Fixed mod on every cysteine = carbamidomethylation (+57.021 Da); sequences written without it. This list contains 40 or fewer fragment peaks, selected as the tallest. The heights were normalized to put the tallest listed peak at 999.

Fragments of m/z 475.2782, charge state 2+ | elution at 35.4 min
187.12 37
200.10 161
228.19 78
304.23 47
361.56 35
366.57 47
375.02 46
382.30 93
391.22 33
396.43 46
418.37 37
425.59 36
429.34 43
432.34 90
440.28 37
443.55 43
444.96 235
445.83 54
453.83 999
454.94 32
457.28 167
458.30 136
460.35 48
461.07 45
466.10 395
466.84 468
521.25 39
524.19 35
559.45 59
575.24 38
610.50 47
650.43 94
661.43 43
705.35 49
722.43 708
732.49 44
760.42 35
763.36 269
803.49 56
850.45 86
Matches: {"[+43.0058]-FISLWLK": "doubtful, 30%"}
Interpreted peaks:
187.12 37 unassigned
200.10 161 unassigned
228.19 78 unassigned
304.23 47 b2
361.56 35 unassigned
366.57 47 unassigned
375.02 46 unassigned
382.30 93 unassigned
391.22 33 b3
396.43 46 unassigned
418.37 37 unassigned
425.59 36 unassigned
429.34 43 y3-NH3
432.34 90 unassigned
440.28 37 unassigned
443.55 43 unassigned
444.96 235 unassigned
445.83 54 unassigned
453.83 999 unassigned
454.94 32 unassigned
457.28 167 unassigned
458.30 136 unassigned
460.35 48 unassigned
461.07 45 unassigned
466.10 395 precursor-H2O^2
466.84 468 unassigned
521.25 39 unassigned
524.19 35 unassigned
559.45 59 y4
575.24 38 unassigned
610.50 47 unassigned
650.43 94 unassigned
661.43 43 unassigned
705.35 49 unassigned
722.43 708 unassigned
732.49 44 unassigned
760.42 35 unassigned
763.36 269 unassigned
803.49 56 b6
850.45 86 unassigned

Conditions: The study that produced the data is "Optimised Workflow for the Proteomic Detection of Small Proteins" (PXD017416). Biological source: Bacillus subtilis subsp. subtilis str. 168. It compares small protein enrichment on small-pore solid phase material, alternative proteases to trypsin (Lys-C, Arg-C, chymotrypsin) and a proteogenomic search database, and applies the protocol to cells grown under 14 conditions. Digested with trypsin. Fragmentation used: CID. Fragments were measured at unit resolution, so match them within 0.5 m/z.